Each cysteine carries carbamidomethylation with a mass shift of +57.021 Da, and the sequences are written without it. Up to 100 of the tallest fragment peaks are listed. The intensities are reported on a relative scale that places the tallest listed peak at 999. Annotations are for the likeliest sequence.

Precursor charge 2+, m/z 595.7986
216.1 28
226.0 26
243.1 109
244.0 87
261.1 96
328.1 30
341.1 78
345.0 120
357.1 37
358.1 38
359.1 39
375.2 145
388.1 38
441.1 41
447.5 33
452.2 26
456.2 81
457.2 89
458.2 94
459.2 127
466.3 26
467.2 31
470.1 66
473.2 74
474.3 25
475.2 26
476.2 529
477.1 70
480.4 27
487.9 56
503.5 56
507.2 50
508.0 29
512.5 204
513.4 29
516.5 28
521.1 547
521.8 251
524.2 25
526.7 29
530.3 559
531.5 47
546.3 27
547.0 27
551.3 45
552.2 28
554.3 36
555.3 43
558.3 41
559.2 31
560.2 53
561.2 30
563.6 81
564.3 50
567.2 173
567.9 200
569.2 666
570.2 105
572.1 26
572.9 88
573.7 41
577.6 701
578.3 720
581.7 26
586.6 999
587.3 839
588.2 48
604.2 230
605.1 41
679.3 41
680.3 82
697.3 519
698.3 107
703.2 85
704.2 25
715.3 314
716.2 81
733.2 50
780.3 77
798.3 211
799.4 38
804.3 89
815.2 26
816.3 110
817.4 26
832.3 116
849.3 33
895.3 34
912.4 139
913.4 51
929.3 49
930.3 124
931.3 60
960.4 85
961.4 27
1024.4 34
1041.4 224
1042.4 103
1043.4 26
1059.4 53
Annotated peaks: y2 (261.1), y3 (375.2), y4 (476.2), y5 (604.2), y6 (703.2), y7 (832.3), y8 (960.4), b3 (359.1), b6 (715.3), b7 (816.3), b8 (930.3), b9 (1059.4), b9 2+ (530.3), y2-H2O (243.1), y3-H2O (357.1), y4-H2O (458.2), y4-NH3 (459.2), b3-H2O (341.1), b4-H2O (470.1), b5-H2O (569.2), b6-H2O (697.3), b7-H2O (798.3), b8-H2O (912.4), b9-H2O (1041.4), prec-H2O 2+ (586.6), y4 iso1 (477.1), y5 iso1 (605.1), y6 iso1 (704.2), b6 iso1 (716.2), b7 iso1 (817.4), b8 iso1 (931.3), y8 iso1 (961.4)
Matches: {"ETKEVQTNEL": "confident, 99%"}
PTMs: none
Monoisotopic mass: 1189.5826 Da
Mass error: +0.0 ppm
Matched intensity: 48%
Backbone bonds with an ion: 8 of 9
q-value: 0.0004
Precursor neutral mass: 1189.583 Da
Cleavage: one end was not made by the enzyme
Order not fixed by the main ion series: E1-T2

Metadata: Experimental condition: run type: standard; material: synthetic tryptic peptide pool. The mass spectrometer used was Orbitrap Fusion ETD, with CID as the fragmentation method. The fragment scans are low resolution (about ±0.5 m/z). Sample: chemically synthesised peptides.